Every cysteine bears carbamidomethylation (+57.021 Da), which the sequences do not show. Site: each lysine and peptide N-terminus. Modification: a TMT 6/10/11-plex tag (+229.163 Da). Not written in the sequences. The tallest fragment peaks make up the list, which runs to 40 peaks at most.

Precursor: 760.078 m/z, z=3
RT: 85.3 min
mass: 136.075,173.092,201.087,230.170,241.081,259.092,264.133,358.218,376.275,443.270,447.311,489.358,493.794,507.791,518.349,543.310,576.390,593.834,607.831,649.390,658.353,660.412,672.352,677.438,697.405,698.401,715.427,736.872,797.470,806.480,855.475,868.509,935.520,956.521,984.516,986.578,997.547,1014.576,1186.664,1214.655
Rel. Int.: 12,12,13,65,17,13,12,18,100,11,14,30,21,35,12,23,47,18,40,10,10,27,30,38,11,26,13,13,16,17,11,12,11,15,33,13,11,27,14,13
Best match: SRLEVAEAEEEETSIK [secure]
Elemental formula: C91[13C]8H166N22[15N]2O36; Explained intensity: 80%; Backbone bonds with an ion: 11 of 15; Observed mass: 2277.212 Da; Residues whose order the peaks leave open: S1-E4, V5-A6
Fragment assignments:
173.092	internal-AE-CO
201.087	internal-AE
230.170	tag ion
241.081	internal-EE-H2O
259.092	internal-EE
358.218	b4++
376.275	y1+
443.270	b6++
489.358	y2+
507.791	b7++
543.310	b8++
576.390	y3+
607.831	b9++
660.412	y4-NH3+
672.352	b10++
677.438	y4+
698.401	b4-NH3+
715.427	b4+
736.872	b11++
797.470	b5-NH3+
806.480	y5+
868.509	b6-NH3+
935.520	y6+
986.578	a7+
997.547	b7-NH3+
1014.576	b7+
1186.664	a9+
1214.655	b9+

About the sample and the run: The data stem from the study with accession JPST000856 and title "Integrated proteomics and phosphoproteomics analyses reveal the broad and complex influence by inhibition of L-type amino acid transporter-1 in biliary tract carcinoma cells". The sample originates from Homo sapiens. Conditions of this sample: strain: KKU-100; material: biliary tract cancer cells; extract: whole proteome. Digestion of the proteins employed trypsin. The spectra were recorded on Q Exactive.